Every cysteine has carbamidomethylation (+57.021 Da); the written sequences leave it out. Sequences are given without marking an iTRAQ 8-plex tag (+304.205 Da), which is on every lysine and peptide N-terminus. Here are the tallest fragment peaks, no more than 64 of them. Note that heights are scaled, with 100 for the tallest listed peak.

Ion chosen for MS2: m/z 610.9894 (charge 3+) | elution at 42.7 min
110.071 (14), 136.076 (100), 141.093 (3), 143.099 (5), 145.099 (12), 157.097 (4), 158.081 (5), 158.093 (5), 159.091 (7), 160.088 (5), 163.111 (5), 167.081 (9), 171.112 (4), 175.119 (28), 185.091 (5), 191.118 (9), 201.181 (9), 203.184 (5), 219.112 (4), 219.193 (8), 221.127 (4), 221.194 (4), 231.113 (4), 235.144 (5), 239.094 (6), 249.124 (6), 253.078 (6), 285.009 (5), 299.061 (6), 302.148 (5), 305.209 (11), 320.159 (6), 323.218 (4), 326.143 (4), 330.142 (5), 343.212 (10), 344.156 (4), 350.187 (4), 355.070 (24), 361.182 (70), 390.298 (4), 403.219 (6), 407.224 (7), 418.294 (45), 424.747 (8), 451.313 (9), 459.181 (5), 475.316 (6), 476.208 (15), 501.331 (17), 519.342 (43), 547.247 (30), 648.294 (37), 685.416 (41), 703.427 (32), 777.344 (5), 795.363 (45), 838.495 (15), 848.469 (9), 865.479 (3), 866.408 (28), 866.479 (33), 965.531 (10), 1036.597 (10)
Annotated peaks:
  175.12 y1+ +R
  361.18 y3+ +GE
  476.21 y4+ +D
  547.25 y5+ +A
  648.29 y6+ +T
  795.36 y7+ +F
  866.41 y8+ +A
  418.29 b1+ +I
  519.34 b2+ +T
  703.43 b4+ +PS
  1036.60 b7+ +YVA
  158.09 y1-NH3+
  344.16 y3-NH3+
  459.18 y4-NH3+
  777.34 y7-H2O+
  501.33 b2-H2O+
  685.42 b4-H2O+
  390.30 a1+
  157.10 int. PS-CO
  167.08 int. PS-H2O
  171.11 int. VA
  185.09 int. PS
  191.12 int. AF-CO
  219.11 int. AF
  221.13 int. FT-CO
  231.11 int. FT-H2O
  249.12 int. FT
  302.15 int. AFT-H2O
  320.16 int. AFT
  136.08 Imm-Y
Interpretation: ITPSYVAFTADGER [near certain]
Mods: only the fixed ones | Formula: C75[13C]7H127N20[15N]O26 | Calculated mass: 1829.9466 Da | Error: -0.1 ppm | Bond coverage: 10 of 13 | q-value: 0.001 | Precursor neutral mass: 1829.946 Da

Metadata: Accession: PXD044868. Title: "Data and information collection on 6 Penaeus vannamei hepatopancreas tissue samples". Taxonomy: Penaeus vannamei. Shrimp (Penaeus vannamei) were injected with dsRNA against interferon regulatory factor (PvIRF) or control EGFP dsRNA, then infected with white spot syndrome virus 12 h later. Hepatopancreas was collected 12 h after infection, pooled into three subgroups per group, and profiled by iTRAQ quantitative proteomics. Sample conditions: material: hepatopancreas; treatment: white spot syndrome virus infection; time: 12 h post infection. Protease used: trypsin. Measured on Q Exactive HF.